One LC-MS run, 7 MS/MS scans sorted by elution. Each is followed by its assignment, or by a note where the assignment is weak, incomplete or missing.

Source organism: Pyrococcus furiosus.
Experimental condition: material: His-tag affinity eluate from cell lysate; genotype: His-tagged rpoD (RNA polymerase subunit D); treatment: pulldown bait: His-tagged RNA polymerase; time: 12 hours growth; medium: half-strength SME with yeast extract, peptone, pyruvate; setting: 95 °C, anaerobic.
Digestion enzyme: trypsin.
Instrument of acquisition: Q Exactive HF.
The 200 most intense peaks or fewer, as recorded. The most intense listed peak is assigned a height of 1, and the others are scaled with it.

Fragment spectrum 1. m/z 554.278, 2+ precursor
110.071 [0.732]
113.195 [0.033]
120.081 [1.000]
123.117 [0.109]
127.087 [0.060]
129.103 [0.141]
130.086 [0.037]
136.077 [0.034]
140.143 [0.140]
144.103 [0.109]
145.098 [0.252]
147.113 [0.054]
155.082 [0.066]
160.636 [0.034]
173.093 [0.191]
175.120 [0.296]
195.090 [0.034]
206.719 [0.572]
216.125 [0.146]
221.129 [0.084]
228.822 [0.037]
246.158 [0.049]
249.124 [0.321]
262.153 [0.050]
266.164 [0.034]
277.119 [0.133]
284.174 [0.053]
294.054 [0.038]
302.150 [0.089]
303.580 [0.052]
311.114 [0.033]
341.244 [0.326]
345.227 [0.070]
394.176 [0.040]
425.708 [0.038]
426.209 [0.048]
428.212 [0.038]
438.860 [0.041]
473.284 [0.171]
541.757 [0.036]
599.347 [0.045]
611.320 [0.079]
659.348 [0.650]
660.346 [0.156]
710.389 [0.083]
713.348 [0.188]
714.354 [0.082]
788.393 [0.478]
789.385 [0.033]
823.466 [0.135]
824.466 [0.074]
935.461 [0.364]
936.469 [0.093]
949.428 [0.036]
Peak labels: 120.081 (immonium F), 145.098 (a2), 155.082 (b2-H2O), 173.093 (b2), 175.120 (y1), 221.129 (int(TF-CO)), 249.124 (int(TF)), 277.119 (int(FE)), 302.150 (b3-H2O), 345.227 (y3), 473.284 (y4), 659.348 (y6), 660.346 (y6 isotope), 788.393 (y7), 935.461 (y8), 936.469 (y8 isotope)
ID: ATFEGEQGIR
Certainty: 99%

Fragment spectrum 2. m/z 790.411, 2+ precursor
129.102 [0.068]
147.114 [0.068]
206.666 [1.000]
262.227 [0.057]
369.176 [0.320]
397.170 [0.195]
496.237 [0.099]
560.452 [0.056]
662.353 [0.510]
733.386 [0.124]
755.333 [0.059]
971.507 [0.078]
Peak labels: 129.102 (y1-H2O), 147.114 (y1), 369.176 (a4), 397.170 (b4), 496.237 (b5), 662.353 (y6), 733.386 (y7), 971.507 (y9)
ID: (-17.03)-QGDIVLTHAPPYGTK
Certainty: 90%

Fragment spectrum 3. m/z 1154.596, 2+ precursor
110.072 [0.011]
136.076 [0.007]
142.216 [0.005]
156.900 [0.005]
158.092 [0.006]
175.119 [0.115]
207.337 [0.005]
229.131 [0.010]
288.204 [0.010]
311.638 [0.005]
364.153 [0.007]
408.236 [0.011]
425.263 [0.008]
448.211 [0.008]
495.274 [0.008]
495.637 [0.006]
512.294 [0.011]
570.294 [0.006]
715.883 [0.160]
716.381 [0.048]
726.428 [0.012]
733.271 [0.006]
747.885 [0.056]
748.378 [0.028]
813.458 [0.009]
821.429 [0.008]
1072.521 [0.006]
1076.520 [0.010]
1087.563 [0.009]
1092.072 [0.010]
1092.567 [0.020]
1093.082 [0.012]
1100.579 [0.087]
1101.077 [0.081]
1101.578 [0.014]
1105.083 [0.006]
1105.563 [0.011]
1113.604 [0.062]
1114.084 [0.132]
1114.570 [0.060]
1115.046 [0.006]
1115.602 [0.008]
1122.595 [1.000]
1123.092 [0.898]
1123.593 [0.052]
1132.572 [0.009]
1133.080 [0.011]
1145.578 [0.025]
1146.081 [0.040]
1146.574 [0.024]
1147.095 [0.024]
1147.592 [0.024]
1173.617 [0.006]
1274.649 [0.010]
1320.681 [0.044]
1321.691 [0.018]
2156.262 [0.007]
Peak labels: 110.072 (immonium H), 136.076 (immonium Y), 158.092 (y1-NH3), 175.119 (y1), 288.204 (y2), 408.236 (y3-NH3), 425.263 (y3), 495.274 (y4-NH3), 512.294 (y4), 715.883 (y12-CH4SO^2), 716.381 (y12-CH4SO^2 isotope), 726.428 (y6), 747.885 (y12^2), 813.458 (y7), 1105.563 (y9-H2O), 1122.595 (parent-CH4SO^2), 1123.092 (parent-CH4SO^2 isotope), 1123.593 (parent-CH4SO^2 2nd isotope), 1145.578 (parent-H2O^2), 1146.081 (parent-NH3^2), 1146.574 (parent-NH3^2 isotope), 1274.649 (y11-CH4SO)
ID: TGVSQLLDRTNYM(+15.99)STLSHLR
Certainty: 60%
Alternative assignments: other (prob. 40%)

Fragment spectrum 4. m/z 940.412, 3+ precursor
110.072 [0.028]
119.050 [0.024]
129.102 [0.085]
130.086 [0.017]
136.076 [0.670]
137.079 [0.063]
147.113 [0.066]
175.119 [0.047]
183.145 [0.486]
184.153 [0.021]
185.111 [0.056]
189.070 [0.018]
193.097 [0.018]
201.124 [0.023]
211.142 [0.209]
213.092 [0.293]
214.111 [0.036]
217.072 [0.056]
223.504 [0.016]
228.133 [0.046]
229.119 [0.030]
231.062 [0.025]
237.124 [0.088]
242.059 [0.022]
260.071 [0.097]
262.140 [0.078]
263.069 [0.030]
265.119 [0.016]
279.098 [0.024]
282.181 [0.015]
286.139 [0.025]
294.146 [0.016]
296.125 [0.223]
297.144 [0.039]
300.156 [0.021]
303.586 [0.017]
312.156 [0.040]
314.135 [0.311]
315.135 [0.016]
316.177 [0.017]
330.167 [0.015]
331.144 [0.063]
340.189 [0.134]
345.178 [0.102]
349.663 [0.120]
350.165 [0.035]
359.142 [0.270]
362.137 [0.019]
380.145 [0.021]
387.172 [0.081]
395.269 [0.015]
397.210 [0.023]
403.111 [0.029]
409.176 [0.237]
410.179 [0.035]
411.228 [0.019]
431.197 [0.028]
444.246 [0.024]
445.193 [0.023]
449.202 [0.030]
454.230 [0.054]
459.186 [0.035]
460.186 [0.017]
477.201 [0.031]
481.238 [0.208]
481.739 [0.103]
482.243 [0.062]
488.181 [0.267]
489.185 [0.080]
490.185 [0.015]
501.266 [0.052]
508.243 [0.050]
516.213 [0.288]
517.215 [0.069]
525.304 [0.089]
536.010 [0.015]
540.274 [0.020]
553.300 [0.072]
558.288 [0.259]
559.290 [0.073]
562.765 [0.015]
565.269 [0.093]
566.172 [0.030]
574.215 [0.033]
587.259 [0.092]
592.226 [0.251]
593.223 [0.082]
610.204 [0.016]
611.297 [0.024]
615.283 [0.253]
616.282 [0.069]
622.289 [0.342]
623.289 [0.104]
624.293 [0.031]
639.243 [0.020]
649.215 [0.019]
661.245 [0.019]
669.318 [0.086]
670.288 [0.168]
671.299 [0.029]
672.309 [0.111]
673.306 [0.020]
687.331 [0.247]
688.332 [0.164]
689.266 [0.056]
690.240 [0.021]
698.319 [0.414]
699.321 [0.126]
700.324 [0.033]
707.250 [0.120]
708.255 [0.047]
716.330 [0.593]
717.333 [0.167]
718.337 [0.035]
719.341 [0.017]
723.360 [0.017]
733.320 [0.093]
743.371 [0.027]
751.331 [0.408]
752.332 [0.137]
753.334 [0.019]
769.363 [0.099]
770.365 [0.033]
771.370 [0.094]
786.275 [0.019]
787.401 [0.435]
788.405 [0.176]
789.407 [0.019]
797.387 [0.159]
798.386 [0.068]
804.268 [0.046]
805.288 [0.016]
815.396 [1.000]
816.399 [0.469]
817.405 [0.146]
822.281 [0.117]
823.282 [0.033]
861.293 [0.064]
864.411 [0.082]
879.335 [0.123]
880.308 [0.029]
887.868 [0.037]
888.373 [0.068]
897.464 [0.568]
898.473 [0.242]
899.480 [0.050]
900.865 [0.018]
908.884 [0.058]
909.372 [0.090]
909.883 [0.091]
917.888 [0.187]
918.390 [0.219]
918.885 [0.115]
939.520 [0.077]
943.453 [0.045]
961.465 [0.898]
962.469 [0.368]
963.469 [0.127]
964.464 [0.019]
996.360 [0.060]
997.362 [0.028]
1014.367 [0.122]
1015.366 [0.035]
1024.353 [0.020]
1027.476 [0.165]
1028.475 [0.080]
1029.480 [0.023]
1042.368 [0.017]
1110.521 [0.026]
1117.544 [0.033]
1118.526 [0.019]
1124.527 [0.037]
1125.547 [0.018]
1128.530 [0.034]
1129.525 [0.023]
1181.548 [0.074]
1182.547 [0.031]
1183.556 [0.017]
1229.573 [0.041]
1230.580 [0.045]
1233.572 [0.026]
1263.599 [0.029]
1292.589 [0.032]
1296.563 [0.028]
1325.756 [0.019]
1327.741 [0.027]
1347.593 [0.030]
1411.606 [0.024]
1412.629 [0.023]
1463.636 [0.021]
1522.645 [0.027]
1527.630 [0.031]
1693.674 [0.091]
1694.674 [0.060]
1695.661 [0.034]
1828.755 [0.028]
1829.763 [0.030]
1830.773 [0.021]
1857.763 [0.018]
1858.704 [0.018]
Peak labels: 129.102 (y1-H2O), 130.086 (y1-NH3), 136.076 (immonium Y), 137.079 (immonium Y isotope), 147.113 (y1), 262.140 (y2), 296.125 (int(PDT-H2O)), 300.156 (int(AVE)), 312.156 (int(VPD)), 314.135 (int(PDT)), 330.167 (int(EVT)), 340.189 (int(PIE)), 345.178 (y3-CH4SO), 362.137 (int(VM(+15.99)D)), 380.145 (int(DTY)), 397.210 (int(PIEG)), 403.111 (int(DDDG)), 409.176 (y3), 410.179 (y3 isotope), 444.246 (y4-CH4SO), 454.230 (int(PIEGG)), 477.201 (int(PDTY)), 481.238 (y9^2), 481.739 (y9^2 isotope), 482.243 (y9^2 2nd isotope), 501.266 (y5-CH4SO), 508.243 (y4), 553.300 (int(PIEGGV)), 558.288 (y6-CH4SO), 559.290 (y6-CH4SO isotope), 562.765 (y10^2), 565.269 (y5), 592.226 (int(PDTYD)), 622.289 (y6), 623.289 (y6 isotope), 624.293 (y6 2nd isotope), 687.331 (y7-CH4SO), 688.332 (y7-CH4SO isotope), 707.250 (int(PDTYDD)), 708.255 (int(PDTYDD) isotope), 733.320 (y7-H2O), 751.331 (y7), 752.332 (y7 isotope), 753.334 (y7 2nd isotope), 864.411 (y8), 897.464 (y9-CH4SO), 898.473 (y9-CH4SO isotope), 899.480 (y9-CH4SO 2nd isotope), 943.453 (y9-H2O), 961.465 (y9), 962.469 (y9 isotope), 963.469 (y9 2nd isotope), 1124.527 (y10), 1181.548 (y11), 1182.547 (y11 isotope), 1183.556 (y11 2nd isotope), 1296.563 (y12), 1411.606 (y13)
ID: MSAVEVTVPDTYDDDGYPIEGGVM(+15.99)DK
Certainty: 90%

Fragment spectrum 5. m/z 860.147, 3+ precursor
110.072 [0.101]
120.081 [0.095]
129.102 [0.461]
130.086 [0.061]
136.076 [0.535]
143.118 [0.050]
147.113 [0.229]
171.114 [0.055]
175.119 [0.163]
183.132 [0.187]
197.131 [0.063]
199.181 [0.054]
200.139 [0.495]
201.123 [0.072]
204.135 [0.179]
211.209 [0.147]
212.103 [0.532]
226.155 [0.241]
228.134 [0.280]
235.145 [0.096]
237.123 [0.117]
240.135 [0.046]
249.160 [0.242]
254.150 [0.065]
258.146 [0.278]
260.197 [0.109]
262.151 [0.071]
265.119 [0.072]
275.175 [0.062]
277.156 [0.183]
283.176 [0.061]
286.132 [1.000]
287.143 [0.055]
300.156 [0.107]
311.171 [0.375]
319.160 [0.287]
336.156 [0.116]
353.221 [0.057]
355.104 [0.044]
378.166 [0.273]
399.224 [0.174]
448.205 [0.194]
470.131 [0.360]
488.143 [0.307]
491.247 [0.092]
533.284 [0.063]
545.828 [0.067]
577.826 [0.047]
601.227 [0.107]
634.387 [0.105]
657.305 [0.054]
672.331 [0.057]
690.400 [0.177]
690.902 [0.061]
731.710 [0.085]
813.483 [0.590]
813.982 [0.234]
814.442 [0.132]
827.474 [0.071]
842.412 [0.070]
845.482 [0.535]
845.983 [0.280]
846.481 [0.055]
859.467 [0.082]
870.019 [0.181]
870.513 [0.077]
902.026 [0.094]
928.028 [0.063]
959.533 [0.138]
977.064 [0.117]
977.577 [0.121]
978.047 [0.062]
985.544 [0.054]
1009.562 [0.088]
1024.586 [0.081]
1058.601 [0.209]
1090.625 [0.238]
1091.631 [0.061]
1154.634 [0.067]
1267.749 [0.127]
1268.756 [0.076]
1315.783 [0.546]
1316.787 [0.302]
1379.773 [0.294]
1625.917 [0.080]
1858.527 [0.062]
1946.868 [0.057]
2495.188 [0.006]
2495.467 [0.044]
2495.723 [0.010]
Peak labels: 120.081 (immonium F), 136.076 (immonium Y), 175.119 (y1), 258.146 (a3), 399.224 (b4), 545.828 (y9-CH4SO^2), 577.826 (y9^2), 690.400 (y11^2), 690.902 (y11^2 isotope), 813.483 (y14-CH4SO^2), 813.982 (y14-CH4SO^2 isotope), 845.482 (y14^2), 845.983 (y14^2 isotope), 846.481 (y14^2 2nd isotope), 870.019 (y15-CH4SO^2), 870.513 (y15-CH4SO^2 isotope), 902.026 (y15^2), 959.533 (y16^2), 1154.634 (y9), 1315.783 (y11-CH4SO), 1316.787 (y11-CH4SO isotope), 1379.773 (y11)
ID: DGILYVDIPNVPKPVKFVYVM(+15.99)R
Certainty: 90%

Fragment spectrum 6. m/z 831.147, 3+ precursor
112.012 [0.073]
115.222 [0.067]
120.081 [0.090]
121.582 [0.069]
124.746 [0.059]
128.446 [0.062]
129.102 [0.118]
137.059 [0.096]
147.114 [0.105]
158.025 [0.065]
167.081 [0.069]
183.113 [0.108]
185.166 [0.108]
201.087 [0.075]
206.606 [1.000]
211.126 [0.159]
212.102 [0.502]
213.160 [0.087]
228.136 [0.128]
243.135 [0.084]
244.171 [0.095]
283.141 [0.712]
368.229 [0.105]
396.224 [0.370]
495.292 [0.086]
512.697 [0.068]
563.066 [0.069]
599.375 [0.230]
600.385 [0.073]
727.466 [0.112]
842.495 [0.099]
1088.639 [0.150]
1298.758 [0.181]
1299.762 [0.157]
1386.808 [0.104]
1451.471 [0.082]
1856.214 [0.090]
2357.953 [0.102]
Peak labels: 120.081 (immonium F), 129.102 (y1-H2O), 147.114 (y1), 228.136 (b2), 599.375 (y5), 727.466 (y6), 842.495 (y7), 1088.639 (y9), 1298.758 (y11), 1299.762 (y11 isotope)
ID: INPNAIVIEAASPIFVDKPELIK
Certainty: 90%

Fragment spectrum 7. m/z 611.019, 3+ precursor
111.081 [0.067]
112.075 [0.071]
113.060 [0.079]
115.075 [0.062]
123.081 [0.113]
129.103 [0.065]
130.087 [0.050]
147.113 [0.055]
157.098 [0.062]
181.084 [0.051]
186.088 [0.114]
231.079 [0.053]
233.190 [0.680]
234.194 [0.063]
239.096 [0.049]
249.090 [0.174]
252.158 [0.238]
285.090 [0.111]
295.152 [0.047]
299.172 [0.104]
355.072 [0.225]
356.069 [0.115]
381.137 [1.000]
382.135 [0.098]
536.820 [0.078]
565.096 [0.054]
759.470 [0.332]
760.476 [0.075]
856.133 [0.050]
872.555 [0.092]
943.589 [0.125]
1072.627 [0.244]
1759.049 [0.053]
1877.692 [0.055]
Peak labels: 129.103 (y1-H2O), 130.087 (y1-NH3), 147.113 (y1), 231.079 (b2-H2O), 249.090 (b2), 299.172 (int(GQL)), 536.820 (y11^2), 759.470 (y8), 760.476 (y8 isotope), 872.555 (y9), 943.589 (y10), 1072.627 (y11)
ID: M(+15.99)TVGQLIEAIGGKVASLK
Certainty: 90%